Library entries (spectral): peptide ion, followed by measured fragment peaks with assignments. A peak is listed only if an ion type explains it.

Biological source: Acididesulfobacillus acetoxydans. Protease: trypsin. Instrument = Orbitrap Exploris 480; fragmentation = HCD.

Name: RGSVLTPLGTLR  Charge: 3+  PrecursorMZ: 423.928
175.120 : 11 y1
183.150 : 22 internal-PL-CO
187.146 : 5 internal-LT-CO
211.145 : 6 internal-PL
215.141 : 3 internal-LT
307.687 : 7 b6 2+
328.710 : 49 y6 2+
347.210 : 9 b7-H2O 2+
372.235 : 14 a4
379.231 : 4 y7 2+
389.255 : 3 y3
400.232 : 63 b4
417.924 : 6 precursor-H2O 3+
428.263 : 5 y4-H2O
429.249 : 3 y4-NH3
446.274 : 84 y4
485.321 : 27 a5
513.317 : 73 b5
559.359 : 57 y5
586.371 : 39 a6
596.358 : 27 b6-H2O
614.365 : 42 b6
638.397 : 5 y6-H2O
639.387 : 4 y6-NH3
656.412 : 100 y6
757.462 : 4 y7
Probability correct: 99%

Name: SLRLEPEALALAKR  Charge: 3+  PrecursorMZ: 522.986
102.056 : 12 E immonium
157.135 : 9 internal-AL-CO
173.129 : 38 a2
175.120 : 20 y1
185.130 : 17 internal-AL
201.125 : 14 b2
244.171 : 12 y4 2+
279.691 : 11 y5 2+
336.232 : 11 y6 2+
348.706 : 11 b6 2+
374.254 : 30 y3
413.230 : 15 b7 2+
448.749 : 32 b8 2+
487.337 : 50 y4
558.377 : 100 y5
599.359 : 36 b5
671.461 : 29 y6
742.495 : 17 y7
825.447 : 39 b7
896.487 : 69 b8
1009.573 : 13 b9
Probability correct: 99%

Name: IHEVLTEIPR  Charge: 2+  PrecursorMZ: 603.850
102.056 : 6 E immonium
110.072 : 23 H immonium
175.120 : 7 y1
215.142 : 3 internal-LT
223.157 : 14 a2
251.152 : 51 b2
255.148 : 4 y2-NH3
267.112 : 12 internal-HE
272.175 : 7 y2
348.169 : 3 internal-HEV-H2O
366.181 : 3 internal-HEV
380.195 : 31 b3
385.261 : 7 y3
479.263 : 9 b4
514.302 : 4 y4
538.301 : 2 y9-H2O 2+
547.307 : 69 y9 2+
592.355 : 3 b5
615.351 : 18 y5
728.434 : 33 y6
822.443 : 4 b7
827.506 : 46 y7
938.534 : 3 y8-H2O
939.542 : 3 y8-H2O M+1
956.546 : 100 y8
Probability correct: 99%